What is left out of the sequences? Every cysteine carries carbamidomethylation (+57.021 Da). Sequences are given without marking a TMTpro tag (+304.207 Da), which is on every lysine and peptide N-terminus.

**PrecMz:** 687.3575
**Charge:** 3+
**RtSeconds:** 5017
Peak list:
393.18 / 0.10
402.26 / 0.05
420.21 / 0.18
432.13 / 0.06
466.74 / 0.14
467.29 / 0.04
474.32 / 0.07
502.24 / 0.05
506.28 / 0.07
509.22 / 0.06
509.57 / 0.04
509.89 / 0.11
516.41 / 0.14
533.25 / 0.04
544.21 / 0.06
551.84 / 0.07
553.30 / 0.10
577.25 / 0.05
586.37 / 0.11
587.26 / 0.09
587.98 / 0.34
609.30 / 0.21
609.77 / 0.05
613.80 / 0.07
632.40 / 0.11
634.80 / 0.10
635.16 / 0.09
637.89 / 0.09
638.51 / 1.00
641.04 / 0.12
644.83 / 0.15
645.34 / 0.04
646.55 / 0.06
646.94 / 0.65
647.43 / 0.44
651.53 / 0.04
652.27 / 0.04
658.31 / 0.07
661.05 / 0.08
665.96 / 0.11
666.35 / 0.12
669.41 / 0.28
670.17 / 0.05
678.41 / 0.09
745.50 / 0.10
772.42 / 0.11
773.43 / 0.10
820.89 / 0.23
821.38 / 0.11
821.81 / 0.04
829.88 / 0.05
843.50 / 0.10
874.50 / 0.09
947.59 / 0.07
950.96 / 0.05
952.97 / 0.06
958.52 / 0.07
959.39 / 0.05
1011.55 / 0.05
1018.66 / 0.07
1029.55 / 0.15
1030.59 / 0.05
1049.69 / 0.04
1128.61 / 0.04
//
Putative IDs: {"DLHDM(ox)VADAWALVQR": "high, 99%"}
Elemental formula: C84[13C]7H143N23[15N]2O27S
Backbone bonds with an ion: 10 of 14
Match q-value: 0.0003
Organism: Streptomyces formicae
Precursor neutral mass: 2059.051 Da
Order not shown by the fragments: H3-D4, A11-L12, V13-R15
Peaks accounted for:
393.18	b4^2
402.26	y3
420.21	b1
466.74	b5^2
516.41	b6^2
533.25	b2
551.84	b7^2
586.37	y5
609.30	b8^2
638.51	y11^2
644.83	b9^2
772.42	y6
820.89	y14^2 or b12-18^2
829.88	b12^2
843.50	y7
958.52	y8
959.39	y8+i
1011.55	y9-18
1029.55	y9
1030.59	y9+i
1128.61	y10

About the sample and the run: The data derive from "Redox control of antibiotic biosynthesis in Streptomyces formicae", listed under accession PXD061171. Source organism: Streptomyces formicae. The sample: material: whole-cell biomass; medium: SFM agar; time: 5 days growth. For digestion, trypsin was used. Spectra were acquired by CID fragmentation; the instrument was Orbitrap Eclipse. Fragment masses are of low resolution, good to about 0.5 m/z.